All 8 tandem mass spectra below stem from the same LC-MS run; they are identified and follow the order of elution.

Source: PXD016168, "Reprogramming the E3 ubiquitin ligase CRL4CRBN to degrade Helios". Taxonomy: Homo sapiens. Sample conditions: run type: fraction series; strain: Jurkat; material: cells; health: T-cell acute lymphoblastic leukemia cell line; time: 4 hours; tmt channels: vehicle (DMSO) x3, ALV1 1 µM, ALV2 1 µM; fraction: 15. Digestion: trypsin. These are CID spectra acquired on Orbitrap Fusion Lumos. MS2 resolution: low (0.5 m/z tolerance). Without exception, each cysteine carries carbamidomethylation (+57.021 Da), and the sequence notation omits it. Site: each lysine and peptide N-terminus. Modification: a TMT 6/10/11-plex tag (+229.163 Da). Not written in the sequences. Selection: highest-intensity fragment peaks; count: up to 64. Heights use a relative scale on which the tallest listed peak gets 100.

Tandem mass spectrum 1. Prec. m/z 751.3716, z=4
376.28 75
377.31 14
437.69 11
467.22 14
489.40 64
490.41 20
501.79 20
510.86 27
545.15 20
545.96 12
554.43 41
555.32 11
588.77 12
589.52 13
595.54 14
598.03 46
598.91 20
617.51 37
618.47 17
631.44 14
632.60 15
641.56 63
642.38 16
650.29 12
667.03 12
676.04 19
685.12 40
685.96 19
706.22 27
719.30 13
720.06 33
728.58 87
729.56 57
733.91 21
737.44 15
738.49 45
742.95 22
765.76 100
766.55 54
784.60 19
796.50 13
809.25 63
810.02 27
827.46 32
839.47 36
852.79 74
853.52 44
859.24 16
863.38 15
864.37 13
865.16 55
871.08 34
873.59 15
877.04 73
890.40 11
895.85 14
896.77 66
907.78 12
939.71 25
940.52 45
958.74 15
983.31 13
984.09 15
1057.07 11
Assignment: MAEESSSSSSSSSPTAATSQQQQLK (firm)
Peak annotations:
376.28 75 y1
377.31 14 y1 isotope
437.69 11 n/a
467.22 14 n/a
489.40 64 y2
490.41 20 y2 isotope
501.79 20 n/a
510.86 27 n/a
545.15 20 n/a
545.96 12 n/a
554.43 41 n/a
555.32 11 n/a
588.77 12 n/a
589.52 13 n/a
595.54 14 y8^2+
598.03 46 n/a
598.91 20 n/a
617.51 37 y3
618.47 17 y3 isotope
631.44 14 n/a
632.60 15 n/a
641.56 63 n/a
642.38 16 n/a
650.29 12 n/a
667.03 12 n/a
676.04 19 n/a
685.12 40 n/a
685.96 19 n/a
706.22 27 n/a
719.30 13 n/a
720.06 33 n/a
728.58 87 n/a
729.56 57 n/a
733.91 21 n/a
737.44 15 b13^2+
738.49 45 n/a
742.95 22 n/a
765.76 100 y12^2+
766.55 54 n/a
784.60 19 n/a
796.50 13 n/a
809.25 63 y13^2+
810.02 27 n/a
827.46 32 b15-H2O^2+
839.47 36 n/a
852.79 74 y14^2+
853.52 44 n/a
859.24 16 n/a
863.38 15 n/a
864.37 13 n/a
865.16 55 n/a
871.08 34 n/a
873.59 15 y5
877.04 73 n/a
890.40 11 n/a
895.85 14 n/a
896.77 66 n/a
907.78 12 b17^2+
939.71 25 y16^2+
940.52 45 n/a
958.74 15 n/a
983.31 13 y17^2+
984.09 15 n/a
1057.07 11 n/a

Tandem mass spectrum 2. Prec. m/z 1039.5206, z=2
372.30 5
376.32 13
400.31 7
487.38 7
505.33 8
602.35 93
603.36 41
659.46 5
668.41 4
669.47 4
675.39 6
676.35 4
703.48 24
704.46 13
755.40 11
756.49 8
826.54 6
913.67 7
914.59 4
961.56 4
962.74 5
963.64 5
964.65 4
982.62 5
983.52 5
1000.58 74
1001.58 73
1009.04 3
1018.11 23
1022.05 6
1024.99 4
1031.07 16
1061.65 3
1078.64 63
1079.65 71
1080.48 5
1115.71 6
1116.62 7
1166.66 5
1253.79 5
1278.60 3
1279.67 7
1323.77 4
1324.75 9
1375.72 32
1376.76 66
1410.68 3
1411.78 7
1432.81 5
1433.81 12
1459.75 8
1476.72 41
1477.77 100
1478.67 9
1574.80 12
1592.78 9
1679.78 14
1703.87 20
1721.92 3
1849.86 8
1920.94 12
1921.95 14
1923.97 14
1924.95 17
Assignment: GLSDTPYDSSASYEK (firm)
Peak annotations:
372.30 5 a2
376.32 13 y1
400.31 7 b2
487.38 7 n/a
505.33 8 y2
602.35 93 b4
603.36 41 b4 isotope
659.46 5 n/a
668.41 4 y3
669.47 4 n/a
675.39 6 a5
676.35 4 n/a
703.48 24 b5
704.46 13 b5 isotope
755.40 11 y4
756.49 8 n/a
826.54 6 y5
913.67 7 y6
914.59 4 y6 isotope
961.56 4 n/a
962.74 5 n/a
963.64 5 n/a
964.65 4 n/a
982.62 5 y7-H2O
983.52 5 n/a
1000.58 74 y7
1001.58 73 n/a
1009.04 3 n/a
1018.11 23 n/a
1022.05 6 n/a
1024.99 4 n/a
1031.07 16 n/a
1061.65 3 n/a
1078.64 63 b8
1079.65 71 n/a
1080.48 5 n/a
1115.71 6 y8
1116.62 7 n/a
1166.66 5 n/a
1253.79 5 n/a
1278.60 3 y9
1279.67 7 n/a
1323.77 4 b11
1324.75 9 n/a
1375.72 32 y10
1376.76 66 n/a
1410.68 3 b12
1411.78 7 n/a
1432.81 5 n/a
1433.81 12 n/a
1459.75 8 y11-NH3
1476.72 41 y11
1477.77 100 n/a
1478.67 9 n/a
1574.80 12 y12-NH3
1592.78 9 n/a
1679.78 14 n/a
1703.87 20 n/a
1721.92 3 n/a
1849.86 8 n/a
1920.94 12 n/a
1921.95 14 n/a
1923.97 14 n/a
1924.95 17 n/a

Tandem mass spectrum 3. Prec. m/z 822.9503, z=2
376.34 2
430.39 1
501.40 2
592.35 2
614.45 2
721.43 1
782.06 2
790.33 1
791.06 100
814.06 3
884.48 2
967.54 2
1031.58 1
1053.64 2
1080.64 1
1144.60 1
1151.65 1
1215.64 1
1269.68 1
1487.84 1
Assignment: SLALM(ox)YESEK (good)
Peak annotations:
376.34 2 y1
430.39 1 n/a
501.40 2 b3
592.35 2 y3
614.45 2 b4
721.43 1 y4
782.06 2 n/a
790.33 1 n/a
791.06 100 n/a
814.06 3 precursor-H2O^2+
884.48 2 y5
967.54 2 n/a
1031.58 1 n/a
1053.64 2 b7
1080.64 1 n/a
1144.60 1 n/a
1151.65 1 n/a
1215.64 1 n/a
1269.68 1 b9
1487.84 1 n/a

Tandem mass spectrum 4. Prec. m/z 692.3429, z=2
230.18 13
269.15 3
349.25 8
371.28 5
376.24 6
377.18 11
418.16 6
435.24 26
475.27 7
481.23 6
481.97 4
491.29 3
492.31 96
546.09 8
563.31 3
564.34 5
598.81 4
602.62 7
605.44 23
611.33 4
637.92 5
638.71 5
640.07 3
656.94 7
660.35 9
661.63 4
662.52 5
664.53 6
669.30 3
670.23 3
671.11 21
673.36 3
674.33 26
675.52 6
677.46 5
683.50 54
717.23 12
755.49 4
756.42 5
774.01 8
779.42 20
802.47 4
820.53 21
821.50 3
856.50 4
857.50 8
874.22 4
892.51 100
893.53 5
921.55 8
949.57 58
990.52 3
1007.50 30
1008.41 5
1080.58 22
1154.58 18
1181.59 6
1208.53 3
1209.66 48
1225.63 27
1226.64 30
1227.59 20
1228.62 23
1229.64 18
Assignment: FDLSQEMER (firm)
Peak annotations:
230.18 13 n/a
269.15 3 n/a
349.25 8 a1
371.28 5 n/a
376.24 6 n/a
377.18 11 b1
418.16 6 y3-NH3
435.24 26 y3
475.27 7 n/a
481.23 6 n/a
481.97 4 n/a
491.29 3 n/a
492.31 96 b2
546.09 8 n/a
563.31 3 n/a
564.34 5 y4
598.81 4 n/a
602.62 7 n/a
605.44 23 b3
611.33 4 n/a
637.92 5 n/a
638.71 5 n/a
640.07 3 n/a
656.94 7 n/a
660.35 9 n/a
661.63 4 n/a
662.52 5 n/a
664.53 6 a4
669.30 3 n/a
670.23 3 n/a
671.11 21 n/a
673.36 3 n/a
674.33 26 y5-H2O
675.52 6 y5-H2O isotope
677.46 5 n/a
683.50 54 precursor-H2O^2+
717.23 12 n/a
755.49 4 n/a
756.42 5 n/a
774.01 8 n/a
779.42 20 y6
802.47 4 b5-H2O
820.53 21 b5
821.50 3 b5 isotope
856.50 4 n/a
857.50 8 n/a
874.22 4 n/a
892.51 100 y7
893.53 5 y7 isotope
921.55 8 a6
949.57 58 b6
990.52 3 y8-NH3
1007.50 30 y8
1008.41 5 y8 isotope
1080.58 22 b7
1154.58 18 n/a
1181.59 6 n/a
1208.53 3 n/a
1209.66 48 b8
1225.63 27 n/a
1226.64 30 n/a
1227.59 20 n/a
1228.62 23 n/a
1229.64 18 n/a

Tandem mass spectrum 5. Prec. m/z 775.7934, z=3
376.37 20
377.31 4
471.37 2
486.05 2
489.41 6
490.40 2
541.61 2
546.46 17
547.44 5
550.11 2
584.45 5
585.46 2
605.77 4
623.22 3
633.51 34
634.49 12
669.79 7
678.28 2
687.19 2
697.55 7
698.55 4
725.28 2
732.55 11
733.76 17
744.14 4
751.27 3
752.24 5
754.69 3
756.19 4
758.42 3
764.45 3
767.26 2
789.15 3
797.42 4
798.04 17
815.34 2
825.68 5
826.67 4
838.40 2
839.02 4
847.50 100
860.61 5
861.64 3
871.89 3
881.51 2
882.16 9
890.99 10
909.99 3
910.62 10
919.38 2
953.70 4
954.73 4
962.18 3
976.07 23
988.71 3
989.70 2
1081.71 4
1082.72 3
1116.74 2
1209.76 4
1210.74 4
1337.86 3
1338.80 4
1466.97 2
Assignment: QLLLQQQQQQQVSGLK (firm)
Peak annotations:
376.37 20 y1
377.31 4 y1 isotope
471.37 2 n/a
486.05 2 n/a
489.41 6 y2
490.40 2 y2 isotope
541.61 2 n/a
546.46 17 y3
547.44 5 y3 isotope
550.11 2 n/a
584.45 5 b3
585.46 2 b3 isotope
605.77 4 n/a
623.22 3 n/a
633.51 34 y4
634.49 12 y4 isotope
669.79 7 n/a
678.28 2 n/a
687.19 2 n/a
697.55 7 b4
698.55 4 b4 isotope
725.28 2 n/a
732.55 11 y5
733.76 17 b10^2+
744.14 4 n/a
751.27 3 n/a
752.24 5 n/a
754.69 3 n/a
756.19 4 n/a
758.42 3 n/a
764.45 3 n/a
767.26 2 n/a
789.15 3 n/a
797.42 4 n/a
798.04 17 n/a
815.34 2 n/a
825.68 5 b5
826.67 4 n/a
838.40 2 n/a
839.02 4 n/a
847.50 100 n/a
860.61 5 y6
861.64 3 y6 isotope
871.89 3 n/a
881.51 2 n/a
882.16 9 n/a
890.99 10 b13^2+
909.99 3 n/a
910.62 10 n/a
919.38 2 n/a
953.70 4 b6
954.73 4 n/a
962.18 3 n/a
976.07 23 n/a
988.71 3 y7
989.70 2 y7 isotope
1081.71 4 b7
1082.72 3 b7 isotope
1116.74 2 y8
1209.76 4 b8
1210.74 4 n/a
1337.86 3 b9
1338.80 4 n/a
1466.97 2 n/a

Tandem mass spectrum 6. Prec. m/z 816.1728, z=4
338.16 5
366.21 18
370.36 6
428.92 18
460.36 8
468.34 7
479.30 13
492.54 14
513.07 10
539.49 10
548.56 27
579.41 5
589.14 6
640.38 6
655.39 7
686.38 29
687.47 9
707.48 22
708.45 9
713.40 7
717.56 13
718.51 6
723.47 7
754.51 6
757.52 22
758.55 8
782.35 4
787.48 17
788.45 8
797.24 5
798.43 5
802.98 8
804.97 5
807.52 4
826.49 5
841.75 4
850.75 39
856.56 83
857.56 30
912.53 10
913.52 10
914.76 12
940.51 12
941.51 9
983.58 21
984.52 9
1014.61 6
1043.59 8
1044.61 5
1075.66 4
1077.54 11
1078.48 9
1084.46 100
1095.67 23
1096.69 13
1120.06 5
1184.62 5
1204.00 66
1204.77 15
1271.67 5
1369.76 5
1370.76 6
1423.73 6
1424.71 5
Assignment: TPETVVPAAPELQPSTSTDQPVTPEPTSR (good)
Peak annotations:
338.16 5 n/a
366.21 18 n/a
370.36 6 n/a
428.92 18 b6^2+
460.36 8 y4
468.34 7 n/a
479.30 13 n/a
492.54 14 y9^2+
513.07 10 b8^2+
539.49 10 n/a
548.56 27 b9^2+
579.41 5 n/a
589.14 6 n/a
640.38 6 b4-H2O
655.39 7 n/a
686.38 29 y6
687.47 9 y6 isotope
707.48 22 n/a
708.45 9 n/a
713.40 7 n/a
717.56 13 n/a
718.51 6 n/a
723.47 7 n/a
754.51 6 n/a
757.52 22 b5
758.55 8 n/a
782.35 4 n/a
787.48 17 y7
788.45 8 y7 isotope
797.24 5 n/a
798.43 5 n/a
802.98 8 n/a
804.97 5 n/a
807.52 4 n/a
826.49 5 n/a
841.75 4 n/a
850.75 39 y16^2+
856.56 83 b6
857.56 30 b6 isotope
912.53 10 n/a
913.52 10 n/a
914.76 12 y17^2+
940.51 12 n/a
941.51 9 n/a
983.58 21 y9
984.52 9 y9 isotope
1014.61 6 n/a
1043.59 8 n/a
1044.61 5 n/a
1075.66 4 n/a
1077.54 11 n/a
1078.48 9 n/a
1084.46 100 y20^2+
1095.67 23 b9
1096.69 13 b9 isotope
1120.06 5 n/a
1184.62 5 n/a
1204.00 66 y23^2+
1204.77 15 n/a
1271.67 5 n/a
1369.76 5 n/a
1370.76 6 n/a
1423.73 6 n/a
1424.71 5 n/a

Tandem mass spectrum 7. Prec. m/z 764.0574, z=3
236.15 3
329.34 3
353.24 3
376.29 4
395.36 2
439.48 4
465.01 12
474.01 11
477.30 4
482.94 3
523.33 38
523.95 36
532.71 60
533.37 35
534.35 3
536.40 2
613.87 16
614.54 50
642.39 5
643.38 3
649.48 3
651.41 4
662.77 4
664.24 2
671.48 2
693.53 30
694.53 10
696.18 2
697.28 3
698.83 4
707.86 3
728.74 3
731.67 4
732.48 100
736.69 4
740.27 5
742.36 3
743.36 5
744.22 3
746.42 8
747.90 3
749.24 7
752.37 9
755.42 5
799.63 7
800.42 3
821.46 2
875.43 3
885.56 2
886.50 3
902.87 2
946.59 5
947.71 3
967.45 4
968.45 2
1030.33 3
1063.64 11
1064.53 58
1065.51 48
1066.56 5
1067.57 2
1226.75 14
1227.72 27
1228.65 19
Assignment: VPPGLPSSVYPPSSGEDYGR (good)
Peak annotations:
236.15 3 n/a
329.34 3 b1
353.24 3 n/a
376.29 4 n/a
395.36 2 y3
439.48 4 n/a
465.01 12 n/a
474.01 11 n/a
477.30 4 n/a
482.94 3 n/a
523.33 38 b3
523.95 36 y10-H2O^2+
532.71 60 y10^2+
533.37 35 n/a
534.35 3 n/a
536.40 2 n/a
613.87 16 b10^2+
614.54 50 y11^2+
642.39 5 n/a
643.38 3 n/a
649.48 3 n/a
651.41 4 n/a
662.77 4 n/a
664.24 2 n/a
671.48 2 n/a
693.53 30 b5
694.53 10 b5 isotope
696.18 2 n/a
697.28 3 n/a
698.83 4 n/a
707.86 3 n/a
728.74 3 n/a
731.67 4 n/a
732.48 100 n/a
736.69 4 n/a
740.27 5 n/a
742.36 3 n/a
743.36 5 n/a
744.22 3 n/a
746.42 8 n/a
747.90 3 n/a
749.24 7 n/a
752.37 9 n/a
755.42 5 n/a
799.63 7 y15^2+
800.42 3 n/a
821.46 2 n/a
875.43 3 n/a
885.56 2 n/a
886.50 3 n/a
902.87 2 n/a
946.59 5 b8-H2O
947.71 3 b8-H2O isotope
967.45 4 y9
968.45 2 y9 isotope
1030.33 3 n/a
1063.64 11 b9
1064.53 58 y10
1065.51 48 y10 isotope
1066.56 5 n/a
1067.57 2 n/a
1226.75 14 b10
1227.72 27 y11
1228.65 19 y11 isotope

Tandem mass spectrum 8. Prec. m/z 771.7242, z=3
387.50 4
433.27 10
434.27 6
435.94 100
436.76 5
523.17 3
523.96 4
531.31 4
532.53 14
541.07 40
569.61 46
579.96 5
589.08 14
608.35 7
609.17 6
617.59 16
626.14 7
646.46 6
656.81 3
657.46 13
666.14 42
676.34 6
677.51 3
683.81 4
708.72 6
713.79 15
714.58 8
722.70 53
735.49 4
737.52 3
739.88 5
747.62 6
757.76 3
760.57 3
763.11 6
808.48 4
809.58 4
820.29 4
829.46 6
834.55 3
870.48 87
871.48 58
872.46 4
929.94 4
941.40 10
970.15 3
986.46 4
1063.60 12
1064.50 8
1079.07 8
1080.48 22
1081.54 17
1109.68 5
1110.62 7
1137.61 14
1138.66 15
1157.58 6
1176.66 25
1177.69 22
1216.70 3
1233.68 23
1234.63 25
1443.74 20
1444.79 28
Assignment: TSLDTSNDLGPLPPGWEER (firm)
Peak annotations:
387.50 4 n/a
433.27 10 y3
434.27 6 n/a
435.94 100 y7^2+
436.76 5 n/a
523.17 3 n/a
523.96 4 n/a
531.31 4 b3
532.53 14 b8^2+ or y9-NH3^2+
541.07 40 y9^2+
569.61 46 y10^2+
579.96 5 b9-H2O^2+
589.08 14 b9^2+
608.35 7 b10-H2O^2+
609.17 6 n/a
617.59 16 b10^2+
626.14 7 n/a
646.46 6 b4
656.81 3 n/a
657.46 13 n/a
666.14 42 b11^2+
676.34 6 y5
677.51 3 y5 isotope
683.81 4 n/a
708.72 6 n/a
713.79 15 n/a
714.58 8 n/a
722.70 53 b12^2+
735.49 4 n/a
737.52 3 n/a
739.88 5 n/a
747.62 6 n/a
757.76 3 n/a
760.57 3 n/a
763.11 6 n/a
808.48 4 n/a
809.58 4 n/a
820.29 4 n/a
829.46 6 n/a
834.55 3 n/a
870.48 87 y7
871.48 58 y7 isotope
872.46 4 n/a
929.94 4 n/a
941.40 10 b16^2+
970.15 3 n/a
986.46 4 n/a
1063.60 12 b8
1064.50 8 b8 isotope
1079.07 8 n/a
1080.48 22 y9
1081.54 17 y9 isotope
1109.68 5 n/a
1110.62 7 n/a
1137.61 14 y10
1138.66 15 n/a
1157.58 6 n/a
1176.66 25 b9
1177.69 22 b9 isotope
1216.70 3 n/a
1233.68 23 b10
1234.63 25 n/a
1443.74 20 b12
1444.79 28 n/a